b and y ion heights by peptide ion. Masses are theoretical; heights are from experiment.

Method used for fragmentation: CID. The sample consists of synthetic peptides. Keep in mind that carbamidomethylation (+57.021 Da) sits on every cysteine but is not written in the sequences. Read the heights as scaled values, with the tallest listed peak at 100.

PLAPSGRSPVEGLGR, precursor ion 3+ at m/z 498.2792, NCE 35
```text
211.144 12 b2
232.140 6 y2
282.181 15 b3
345.224 3 y3
364.208 100 y7^2
383.714 47 b8^2
402.246 29 y4
407.725 6 y8^2
432.240 12 b9^2
466.266 3 b5
481.775 35 b10^2
531.289 26 y5
546.296 44 b11^2
557.802 3 y11^2
574.807 6 b12^2
606.328 76 y12^2
630.357 12 y6
631.349 15 b13^2
641.847 53 y13^2
679.389 6 b7
698.389 9 y14^2
727.410 26 y7
766.421 35 b8
```

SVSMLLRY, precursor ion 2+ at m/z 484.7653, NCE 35
```text
182.081 34 y1
187.108 24 b2
274.140 5 b3
282.679 2 y4^2
338.182 22 y2
391.715 13 y6^2
394.228 35 b7^2
405.180 5 b4
441.249 4 y7^2
451.266 29 y3
518.264 15 b5
564.350 21 y4
631.348 9 b6
695.391 7 y5
782.423 100 y6
787.449 60 b7
```

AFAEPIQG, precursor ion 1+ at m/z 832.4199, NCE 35
```text
290.150 1 b3
317.182 2 y3
414.235 100 y4
419.193 6 b4
516.245 3 b5
543.277 11 y5
614.314 10 y6
629.329 41 b6
757.388 80 b7
```

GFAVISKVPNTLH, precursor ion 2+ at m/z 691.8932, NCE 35
```text
205.097 5 b2
269.161 4 y2
276.134 27 b3
370.208 3 y3
375.203 27 b4
448.253 2 y8^2
484.251 3 y4
488.287 18 b5
504.795 9 y9^2
507.293 1 b10^2
554.330 17 y10^2
557.816 2 b11^2
575.319 13 b6
581.304 100 y5
589.848 18 y11^2
614.358 2 b12^2
663.382 4 y12^2
680.373 38 y6
703.414 10 b7
802.482 82 b8
808.468 26 y7
895.500 81 y8
899.535 2 b9
1008.584 61 y9
1013.578 3 b10
1107.652 5 y10
1114.625 7 b11
1178.689 2 y11
1227.710 56 b12
```

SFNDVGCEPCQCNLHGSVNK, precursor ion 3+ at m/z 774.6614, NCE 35
```text
447.256 2 y4
464.178 4 b4
563.246 7 b5
620.267 2 b6
707.322 21 y12^2
851.858 11 y14^2
880.369 100 y15^2
909.341 3 b8
929.903 22 y16^2
987.417 15 y17^2
1044.438 30 y18^2
```

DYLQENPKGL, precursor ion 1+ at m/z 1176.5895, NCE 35
```text
392.182 7 b3
414.271 48 y4
520.240 7 b4
528.314 29 y5
649.283 26 b5
657.357 18 y6
763.326 34 b6
785.415 16 y7
860.378 12 b7
898.499 33 y8
988.473 8 b8
1045.495 83 b9
1061.563 100 y9
```